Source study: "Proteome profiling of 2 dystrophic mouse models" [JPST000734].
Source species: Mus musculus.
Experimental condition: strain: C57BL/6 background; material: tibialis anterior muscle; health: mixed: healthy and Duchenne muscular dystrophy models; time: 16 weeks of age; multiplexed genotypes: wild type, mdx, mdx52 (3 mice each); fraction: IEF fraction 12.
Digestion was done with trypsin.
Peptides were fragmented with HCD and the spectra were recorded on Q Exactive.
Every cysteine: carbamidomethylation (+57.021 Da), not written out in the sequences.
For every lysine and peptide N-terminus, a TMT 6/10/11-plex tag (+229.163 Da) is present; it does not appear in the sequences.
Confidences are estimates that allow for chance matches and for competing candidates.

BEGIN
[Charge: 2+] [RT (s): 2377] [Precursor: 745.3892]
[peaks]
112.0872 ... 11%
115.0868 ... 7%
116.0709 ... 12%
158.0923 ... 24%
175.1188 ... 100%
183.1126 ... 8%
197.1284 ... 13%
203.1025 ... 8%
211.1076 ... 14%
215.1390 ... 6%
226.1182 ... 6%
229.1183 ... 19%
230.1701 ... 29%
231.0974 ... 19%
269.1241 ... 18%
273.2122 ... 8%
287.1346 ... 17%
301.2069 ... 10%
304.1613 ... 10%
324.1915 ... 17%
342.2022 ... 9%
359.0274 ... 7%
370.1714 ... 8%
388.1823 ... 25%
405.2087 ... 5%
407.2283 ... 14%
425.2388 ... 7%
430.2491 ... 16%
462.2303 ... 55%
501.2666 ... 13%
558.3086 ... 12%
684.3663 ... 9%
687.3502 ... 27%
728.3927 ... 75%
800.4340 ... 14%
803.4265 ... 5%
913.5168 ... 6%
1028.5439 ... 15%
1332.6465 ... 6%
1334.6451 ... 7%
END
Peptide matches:
1. AEQELLDASER: near certain, 99%
Modifications: only the fixed ones
Monoisotopic mass: 1488.7623 Da
Precursor mass error: +1.0 ppm
Cleavages seen: 9 of 10
Observed mass: 1488.764 Da
Peptide ends: one end was not made by the enzyme
Identified fragments: 175.12 = y1 | 304.16 = y2 | 462.23 = y4 | 803.43 = y7 | 301.21 = b1 | 430.25 = b2 | 558.31 = b3 | 687.35 = b4 | 800.43 = b5 | 913.52 = b6 | 1028.54 = b7 | 158.09 = y1-NH3 | 287.13 = y2-NH3 | 273.21 = a1 | 229.12 = int LD | 342.20 = int LLD | 112.09 = Imm-R-NH3 | 230.17 = cleaved tag